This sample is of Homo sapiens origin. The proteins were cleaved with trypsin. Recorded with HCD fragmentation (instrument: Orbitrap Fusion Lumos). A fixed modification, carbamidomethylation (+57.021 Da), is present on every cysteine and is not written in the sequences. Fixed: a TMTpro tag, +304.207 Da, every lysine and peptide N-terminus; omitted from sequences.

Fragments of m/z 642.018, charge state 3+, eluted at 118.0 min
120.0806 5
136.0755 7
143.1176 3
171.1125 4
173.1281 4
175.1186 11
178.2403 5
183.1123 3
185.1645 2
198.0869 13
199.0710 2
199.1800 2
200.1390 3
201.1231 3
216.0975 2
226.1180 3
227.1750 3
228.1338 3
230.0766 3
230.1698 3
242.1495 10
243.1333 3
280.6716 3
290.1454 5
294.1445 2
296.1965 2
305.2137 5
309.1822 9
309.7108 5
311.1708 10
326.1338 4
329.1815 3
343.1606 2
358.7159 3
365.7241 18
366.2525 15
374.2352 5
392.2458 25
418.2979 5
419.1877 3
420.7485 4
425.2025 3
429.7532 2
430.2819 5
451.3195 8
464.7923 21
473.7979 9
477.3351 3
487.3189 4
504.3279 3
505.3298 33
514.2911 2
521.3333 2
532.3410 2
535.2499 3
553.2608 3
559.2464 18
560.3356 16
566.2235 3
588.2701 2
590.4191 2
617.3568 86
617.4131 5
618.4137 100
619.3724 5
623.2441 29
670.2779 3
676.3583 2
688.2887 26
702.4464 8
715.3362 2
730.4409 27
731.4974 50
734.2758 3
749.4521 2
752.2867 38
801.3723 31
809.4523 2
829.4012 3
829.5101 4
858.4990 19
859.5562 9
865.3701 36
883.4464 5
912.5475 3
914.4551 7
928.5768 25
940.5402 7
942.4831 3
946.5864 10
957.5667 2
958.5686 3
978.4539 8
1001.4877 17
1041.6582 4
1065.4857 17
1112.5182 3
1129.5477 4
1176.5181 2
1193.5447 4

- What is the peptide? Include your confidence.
  SILLQSLIEGM(ox)EDR
Assignment confidence: 99%
Runners-up: nothing close

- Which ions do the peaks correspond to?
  {"y1+": 175.1186, "y2+": 290.1454, "y3+": 419.1877, "y4+": 566.2235, "y5+": 623.2441, "y6+": 752.2867, "y7+": 865.3701, "y8+": 978.4539, "y9+": 1065.4857, "y10+": 1193.5447, "b1+": 392.2458, "b2+": 505.3298, "b3+": 618.4137, "b4+": 731.4974, "b5+": 859.5562, "b6+": 946.5864, "y5-CH4SO+": 559.2464, "y6-CH4SO+": 688.2887, "y6-H2O+": 734.2758, "y7-CH4SO+": 801.3723, "y8-CH4SO+": 914.4551, "y9-CH4SO+": 1001.4877, "y10-CH4SO+": 1129.5477, "y10-NH3+": 1176.5181, "y10-H2O++": 588.2701, "b2-H2O+": 487.3189, "b6-H2O+": 928.5768, "b7-H2O+": 1041.6582, "a2+": 477.3351, "a3+": 590.4191, "internal SL-CO": 173.1281, "internal SL-H2O": 183.1123, "internal QS-H2O": 198.0869, "internal IL-CO": 199.1800, "internal SL": 201.1231, "internal QS": 216.0975, "internal IL": 227.1750, "internal LQ": 242.1495, "internal IE": 243.1333, "internal LQS-H2O": 311.1708, "internal LQS": 329.1815, "cleaved tag": 305.2137}

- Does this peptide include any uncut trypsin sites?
  No.